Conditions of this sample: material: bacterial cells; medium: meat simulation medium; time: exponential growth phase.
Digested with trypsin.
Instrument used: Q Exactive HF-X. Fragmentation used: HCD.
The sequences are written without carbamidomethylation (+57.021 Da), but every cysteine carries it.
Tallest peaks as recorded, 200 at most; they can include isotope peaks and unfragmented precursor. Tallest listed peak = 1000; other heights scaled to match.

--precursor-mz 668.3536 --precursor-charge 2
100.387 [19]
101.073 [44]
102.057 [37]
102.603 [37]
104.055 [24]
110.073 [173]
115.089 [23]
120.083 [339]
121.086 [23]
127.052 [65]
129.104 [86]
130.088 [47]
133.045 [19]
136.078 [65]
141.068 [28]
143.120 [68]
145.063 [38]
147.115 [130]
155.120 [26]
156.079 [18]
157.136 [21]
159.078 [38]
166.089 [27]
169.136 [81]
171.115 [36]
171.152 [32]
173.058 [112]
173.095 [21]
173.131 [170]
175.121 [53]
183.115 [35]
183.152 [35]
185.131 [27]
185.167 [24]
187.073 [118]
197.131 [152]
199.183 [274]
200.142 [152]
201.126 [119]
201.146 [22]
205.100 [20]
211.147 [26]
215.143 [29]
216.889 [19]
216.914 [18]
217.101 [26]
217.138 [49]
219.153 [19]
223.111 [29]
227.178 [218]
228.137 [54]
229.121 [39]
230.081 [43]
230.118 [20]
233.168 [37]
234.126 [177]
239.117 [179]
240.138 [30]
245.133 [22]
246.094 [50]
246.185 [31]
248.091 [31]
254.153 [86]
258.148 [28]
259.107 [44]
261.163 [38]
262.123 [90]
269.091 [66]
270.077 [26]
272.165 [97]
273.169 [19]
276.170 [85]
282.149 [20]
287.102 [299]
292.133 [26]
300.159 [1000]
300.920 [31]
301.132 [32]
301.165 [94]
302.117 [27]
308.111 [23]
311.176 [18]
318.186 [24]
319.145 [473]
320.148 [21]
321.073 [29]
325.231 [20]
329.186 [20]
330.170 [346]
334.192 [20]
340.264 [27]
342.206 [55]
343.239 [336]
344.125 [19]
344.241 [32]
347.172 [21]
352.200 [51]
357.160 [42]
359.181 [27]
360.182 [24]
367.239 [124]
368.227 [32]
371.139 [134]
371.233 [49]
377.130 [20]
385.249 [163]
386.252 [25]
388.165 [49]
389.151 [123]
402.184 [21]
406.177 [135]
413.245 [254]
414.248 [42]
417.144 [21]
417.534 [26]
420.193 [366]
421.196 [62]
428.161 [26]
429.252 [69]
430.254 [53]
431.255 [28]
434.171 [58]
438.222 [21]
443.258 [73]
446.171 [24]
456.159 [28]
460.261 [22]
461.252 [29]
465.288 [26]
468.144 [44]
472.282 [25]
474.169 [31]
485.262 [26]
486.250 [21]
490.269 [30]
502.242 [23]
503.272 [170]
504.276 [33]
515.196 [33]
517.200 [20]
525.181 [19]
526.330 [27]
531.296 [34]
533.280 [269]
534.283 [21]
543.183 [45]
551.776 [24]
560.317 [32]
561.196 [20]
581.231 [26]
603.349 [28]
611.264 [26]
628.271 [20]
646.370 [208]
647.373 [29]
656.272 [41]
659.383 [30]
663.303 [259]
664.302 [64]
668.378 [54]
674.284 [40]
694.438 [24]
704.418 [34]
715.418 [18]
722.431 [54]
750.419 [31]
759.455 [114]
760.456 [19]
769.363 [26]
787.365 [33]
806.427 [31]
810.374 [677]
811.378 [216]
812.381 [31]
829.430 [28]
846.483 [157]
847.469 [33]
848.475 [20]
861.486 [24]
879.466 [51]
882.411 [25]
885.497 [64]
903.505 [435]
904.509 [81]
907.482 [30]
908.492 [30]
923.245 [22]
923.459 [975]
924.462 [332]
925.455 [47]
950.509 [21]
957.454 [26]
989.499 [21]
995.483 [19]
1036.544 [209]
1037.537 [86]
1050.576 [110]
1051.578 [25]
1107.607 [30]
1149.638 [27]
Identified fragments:
120.083 → F immonium
121.086 → F immonium isotope
129.104 → y1-H2O
130.088 → y1-NH3
133.045 → C(cam) immonium
147.115 → y1
159.078 → a2
187.073 → b2
246.185 → y2
272.165 → a3
273.169 → a3 isotope
282.149 → b3-H2O
300.159 → b3
301.165 → b3 isotope
340.264 → int. LII
342.206 → int. DLI
343.239 → y3
344.241 → y3 isotope
385.249 → a4
386.252 → a4 isotope
413.245 → b4
414.248 → b4 isotope
421.196 → int. IFC
468.144 → int. FCC
485.262 → y4-H2O
486.250 → y4-NH3
503.272 → y4
504.276 → y4 isotope
517.200 → int. CCPV
526.330 → b5
534.283 → int. IIFC
581.231 → int. IFCC
663.303 → y5
664.302 → y5 isotope
810.374 → y6
811.378 → y6 isotope
812.381 → y6 2nd isotope
923.459 → y7
924.462 → y7 isotope
1036.544 → y8
1149.638 → y9
Call: ADLIIFCCPVK (99%)
Mods: only the fixed ones; Formula: C60H98N14O16S2; Precursor error: +14.9 ppm; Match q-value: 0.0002; Protein match: Prephenate dehydrogenase (RAK27_03170, A0AAW9JZR2); Position in protein: 64-74; Protein's organism: Carnobacterium maltaromaticum; Observed mass: 1334.693 Da; Residues whose order the peaks leave open: A1-D2